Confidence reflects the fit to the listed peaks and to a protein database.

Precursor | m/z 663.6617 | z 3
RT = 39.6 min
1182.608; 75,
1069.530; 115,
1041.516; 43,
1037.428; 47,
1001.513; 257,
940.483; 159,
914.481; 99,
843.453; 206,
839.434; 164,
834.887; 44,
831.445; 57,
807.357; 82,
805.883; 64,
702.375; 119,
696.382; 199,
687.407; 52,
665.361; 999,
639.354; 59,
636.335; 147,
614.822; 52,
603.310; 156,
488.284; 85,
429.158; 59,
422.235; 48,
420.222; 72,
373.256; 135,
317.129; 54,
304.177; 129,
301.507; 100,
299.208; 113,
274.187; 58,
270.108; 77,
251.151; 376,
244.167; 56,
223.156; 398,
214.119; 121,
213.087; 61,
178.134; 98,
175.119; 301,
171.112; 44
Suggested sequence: HLAGPDTDLETHVDDVVR
ID confidence: 99%
PTMs: none
Chemical formula: C84H133N25O31
Precursor mass error: +1.7 ppm
Share of listed intensity explained: 47%
Bonds covered: 12 of 17
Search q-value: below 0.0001
Residues the ladder does not order: H1-L2, A3-G4, P5-D8
Marked peaks: y1+ = 175.119, y2+ = 274.187, y3+ = 373.256, y4+ = 488.284, y5+ = 603.310, y6+ = 702.375, y7+ = 839.434, y7++ = 420.222, y8+ = 940.483, y9+ = 1069.530, y10+ = 1182.608, y14++ = 805.883, b2+ = 251.151, b8+ = 807.357, b3-H2O+ = 304.177, a2+ = 223.156, PD internal = 213.087, GPD internal = 270.108

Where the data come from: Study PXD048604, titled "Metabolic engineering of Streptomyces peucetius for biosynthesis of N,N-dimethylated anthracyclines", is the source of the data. Sample species: Streptomyces peucetius subsp. caesius. The industrial Streptomyces peucetius strain G001 was engineered with aclarubicin and rhodomycin pathway genes and a dnrS deletion to produce N,N-dimethylated anthracyclines. Label-free quantitative proteomics of the engineered strain MAG304, grown in E1 medium and harvested after 2, 3 or 4 days, was used to check whether the P450 DoxA is abundant enough. Cleavage enzyme: trypsin. Run on Q Exactive HF, fragmented with HCD.